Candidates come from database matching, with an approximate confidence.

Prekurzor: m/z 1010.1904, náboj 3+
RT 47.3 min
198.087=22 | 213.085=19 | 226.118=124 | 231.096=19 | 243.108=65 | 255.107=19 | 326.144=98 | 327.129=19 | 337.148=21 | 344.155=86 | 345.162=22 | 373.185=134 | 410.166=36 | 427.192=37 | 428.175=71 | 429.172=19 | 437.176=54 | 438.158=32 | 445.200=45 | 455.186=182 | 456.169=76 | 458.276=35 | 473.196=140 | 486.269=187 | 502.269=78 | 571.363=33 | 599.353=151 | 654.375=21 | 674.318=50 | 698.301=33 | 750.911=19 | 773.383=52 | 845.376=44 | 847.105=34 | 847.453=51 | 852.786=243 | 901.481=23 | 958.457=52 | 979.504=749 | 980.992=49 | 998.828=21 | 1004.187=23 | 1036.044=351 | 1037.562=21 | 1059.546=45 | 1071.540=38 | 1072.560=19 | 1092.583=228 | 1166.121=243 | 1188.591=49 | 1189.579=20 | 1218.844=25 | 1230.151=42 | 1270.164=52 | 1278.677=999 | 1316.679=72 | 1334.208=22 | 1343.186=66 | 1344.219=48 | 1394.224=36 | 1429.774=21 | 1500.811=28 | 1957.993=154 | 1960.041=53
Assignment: AGNTEPQFIIPSC(cam)IAIKESAKVGDQAQR
Estimated confidence: 99%
Other candidates: nothing close
Precursor mass error: +1.5 ppm
Explained intensity: 82%
Protein: Actin-related protein 3 (ACTR3, P61158)
Taxon: Homo sapiens
Marked peaks:
198.087=22 <unknown> | 213.085=19 <int. TE-H2O> | 226.118=124 <int. PQ> | 231.096=19 <int. TE> | 243.108=65 <b3> | 255.107=19 <unknown> | 326.144=98 <b4-H2O> | 327.129=19 <b4-NH3> | 337.148=21 <unknown> | 344.155=86 <b4> | 345.162=22 <unknown> | 373.185=134 <int. PQF> | 410.166=36 <unknown> | 427.192=37 <unknown> | 428.175=71 <unknown> | 429.172=19 <unknown> | 437.176=54 <unknown> | 438.158=32 <unknown> | 445.200=45 <a5> | 455.186=182 <b5-H2O> | 456.169=76 <b5-NH3> | 458.276=35 <unknown> | 473.196=140 <b5> | 486.269=187 <int. PQFI> | 502.269=78 <y4> | 571.363=33 <unknown> | 599.353=151 <int. PQFII> | 654.375=21 <unknown> | 674.318=50 <y6> | 698.301=33 <b7> | 750.911=19 <y14++> | 773.383=52 <y7> | 845.376=44 <b8> | 847.105=34 <unknown> | 847.453=51 <unknown> | 852.786=243 <unknown> | 901.481=23 <y8> | 958.457=52 <b9> | 979.504=749 <y18++> | 980.992=49 <unknown> | 998.828=21 <unknown> | 1004.187=23 <parent-H2O+++> | 1036.044=351 <y19++> | 1037.562=21 <unknown> | 1059.546=45 <y10> | 1071.540=38 <b10> | 1072.560=19 <unknown> | 1092.583=228 <y20++> | 1166.121=243 <y21++> | 1188.591=49 <y11> | 1189.579=20 <unknown> | 1218.844=25 <unknown> | 1230.151=42 <y22++> | 1270.164=52 <y23-NH3++> | 1278.677=999 <y23++> | 1316.679=72 <y12> | 1334.208=22 <unknown> | 1343.186=66 <y24++> | 1344.219=48 <unknown> | 1394.224=36 <unknown> | 1429.774=21 <y13> | 1500.811=28 <y14> | 1957.993=154 <y18> | 1960.041=53 <unknown>

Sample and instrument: This sample is of Homo sapiens origin. The fragments were produced by HCD.